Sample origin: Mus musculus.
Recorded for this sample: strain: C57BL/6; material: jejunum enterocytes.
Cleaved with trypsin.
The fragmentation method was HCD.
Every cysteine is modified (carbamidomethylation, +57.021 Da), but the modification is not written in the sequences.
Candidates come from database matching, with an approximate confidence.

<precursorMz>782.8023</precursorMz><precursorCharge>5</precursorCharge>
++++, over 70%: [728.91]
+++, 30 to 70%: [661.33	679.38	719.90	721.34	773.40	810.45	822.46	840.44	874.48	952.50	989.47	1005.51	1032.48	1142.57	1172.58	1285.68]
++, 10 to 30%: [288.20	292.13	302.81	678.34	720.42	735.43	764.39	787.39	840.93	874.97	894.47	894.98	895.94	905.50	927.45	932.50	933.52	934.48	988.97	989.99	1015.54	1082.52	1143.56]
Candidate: EVKDKHPELPLAVYQVSGEFAMLWHGAQAGAFDLR [probable, 90%]
Theoretical neutral mass: 3908.9672 Da
Matched intensity: 50%
Protein: Delta-aminolevulinic acid dehydratase (Alad, P10518)
Position in protein: 263-297
Order not shown by the fragments: E1-A12, G18-E19, F20-W24, G26-A29, G30-D33, L34-R35
Annotated peaks: y2 +LR = 288.20, y6 = 678.34, y10 = 1005.51, y11 +H = 1142.57, y16^2 = 895.94, y18^2 +GE = 988.97, y19^2 +S = 1032.48, y21^3 +QV = 764.39, b12^2 = 679.38, b13^2 +V = 728.91, b14^2 +Y = 810.45, b15^2 +Q = 874.48, y6-17 = 661.33, b13-18^2 = 719.90, YQ internal = 292.13, y18^2+i = 989.47